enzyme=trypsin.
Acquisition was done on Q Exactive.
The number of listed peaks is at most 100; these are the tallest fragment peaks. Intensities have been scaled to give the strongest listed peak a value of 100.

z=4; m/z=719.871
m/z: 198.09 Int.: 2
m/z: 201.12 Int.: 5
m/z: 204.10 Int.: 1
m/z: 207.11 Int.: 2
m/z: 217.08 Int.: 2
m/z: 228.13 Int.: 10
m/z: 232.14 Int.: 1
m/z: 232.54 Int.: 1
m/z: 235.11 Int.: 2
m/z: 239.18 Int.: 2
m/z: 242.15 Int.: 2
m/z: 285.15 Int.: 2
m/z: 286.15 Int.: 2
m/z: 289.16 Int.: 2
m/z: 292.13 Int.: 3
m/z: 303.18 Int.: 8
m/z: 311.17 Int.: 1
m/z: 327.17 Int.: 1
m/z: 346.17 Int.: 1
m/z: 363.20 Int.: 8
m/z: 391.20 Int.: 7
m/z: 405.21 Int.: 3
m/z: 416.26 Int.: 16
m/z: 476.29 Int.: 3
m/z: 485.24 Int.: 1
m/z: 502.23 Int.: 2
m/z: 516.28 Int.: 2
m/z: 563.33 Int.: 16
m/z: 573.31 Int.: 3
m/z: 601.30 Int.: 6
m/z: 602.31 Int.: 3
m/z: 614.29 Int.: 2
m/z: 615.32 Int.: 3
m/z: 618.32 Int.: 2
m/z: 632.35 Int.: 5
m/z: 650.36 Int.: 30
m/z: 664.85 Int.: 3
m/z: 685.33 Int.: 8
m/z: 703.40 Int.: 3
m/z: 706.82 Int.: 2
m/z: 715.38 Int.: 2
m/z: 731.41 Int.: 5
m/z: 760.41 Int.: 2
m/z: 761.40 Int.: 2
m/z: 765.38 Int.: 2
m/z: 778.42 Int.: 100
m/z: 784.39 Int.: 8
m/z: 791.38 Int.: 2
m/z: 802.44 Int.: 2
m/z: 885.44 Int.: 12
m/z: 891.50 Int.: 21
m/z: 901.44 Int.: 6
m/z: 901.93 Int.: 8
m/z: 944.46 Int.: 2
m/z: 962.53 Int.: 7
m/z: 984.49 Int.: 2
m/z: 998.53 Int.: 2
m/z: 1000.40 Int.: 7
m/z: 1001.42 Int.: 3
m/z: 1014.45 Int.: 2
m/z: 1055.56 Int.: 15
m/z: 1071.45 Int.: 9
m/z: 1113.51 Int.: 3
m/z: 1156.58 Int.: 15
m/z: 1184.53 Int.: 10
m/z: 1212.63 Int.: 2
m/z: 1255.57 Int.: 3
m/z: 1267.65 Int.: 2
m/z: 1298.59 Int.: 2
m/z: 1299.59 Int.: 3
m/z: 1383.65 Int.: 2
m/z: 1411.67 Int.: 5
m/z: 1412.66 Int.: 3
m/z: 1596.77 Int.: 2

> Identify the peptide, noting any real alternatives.
VAGYLNLAADAAHNFTDGLAIGASFLAGR
ID confidence: confident

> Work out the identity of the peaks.
232.14 = y(2), 303.18 = y(3), 416.26 = y(4), 563.33 = y(5), 650.36 = y(6), 778.42 = y(8), 891.50 = y(9), 962.53 = y(10), 228.13 = b(3), 391.20 = b(4), 618.32 = b(6), 731.41 = b(7), 802.44 = b(8), 1267.65 = b(13), 286.15 = y(3)-NH3, 632.35 = y(6)-H2O, 760.41 = y(8)-H2O, 601.30 = b(6)-NH3, 984.49 = b(20)-H2O 2+, 363.20 = a(4), 207.11 = SF-CO internal, 217.08 = TD internal, 235.11 = SF internal, 242.15 = GLA internal, 292.13 = AGY internal, 405.21 = AGYL internal

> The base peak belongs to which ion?
m/z 778.42, ion y(8), the last 8 residues (GASFLAGR), charge 1+.

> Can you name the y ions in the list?
y2, y3, y4, y5, y6, y8, y9 and y10.

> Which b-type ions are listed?
b3, b4, b6, b7, b8 and b13.